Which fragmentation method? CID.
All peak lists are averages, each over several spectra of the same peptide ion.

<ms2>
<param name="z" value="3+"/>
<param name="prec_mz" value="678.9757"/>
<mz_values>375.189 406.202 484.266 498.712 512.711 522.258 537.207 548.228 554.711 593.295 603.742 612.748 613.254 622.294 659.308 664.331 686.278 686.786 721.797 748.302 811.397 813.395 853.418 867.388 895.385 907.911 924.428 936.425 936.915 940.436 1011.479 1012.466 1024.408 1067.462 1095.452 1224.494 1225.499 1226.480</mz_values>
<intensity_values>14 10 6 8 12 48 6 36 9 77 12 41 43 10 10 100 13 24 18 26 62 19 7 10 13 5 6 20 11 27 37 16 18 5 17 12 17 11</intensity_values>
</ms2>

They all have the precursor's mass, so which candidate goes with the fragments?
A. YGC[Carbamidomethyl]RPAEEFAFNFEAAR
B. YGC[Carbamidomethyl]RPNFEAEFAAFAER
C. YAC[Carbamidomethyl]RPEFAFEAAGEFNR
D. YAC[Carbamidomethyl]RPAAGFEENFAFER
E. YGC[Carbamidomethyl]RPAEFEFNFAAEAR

(B)

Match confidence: 99%
Interpreted peaks: 375.189 -> y3 | 406.202 -> y7 2+ | 512.711 -> b8 2+ | 522.258 -> y4 | 537.207 -> b4 | 548.228 -> b9 2+ | 593.295 -> y5 | 603.742 -> b10-H2O 2+ | 612.748 -> b10 2+ | 613.254 -> b10 2+ M+1 | 664.331 -> y6 | 686.278 -> b11 2+ | 721.797 -> b12 2+ | 748.302 -> b6 | 811.397 -> y7 | 867.388 -> a7 | 895.385 -> b7 | 907.911 -> y15 2+ | 936.425 -> y16 2+ | 936.915 -> y16 2+ M+1 | 940.436 -> y8 | 1011.479 -> y9 | 1012.466 -> y9 M+1 | 1024.408 -> b8 | 1067.462 -> a9 | 1095.452 -> b9 | 1224.494 -> b10 | 1225.499 -> b10 M+1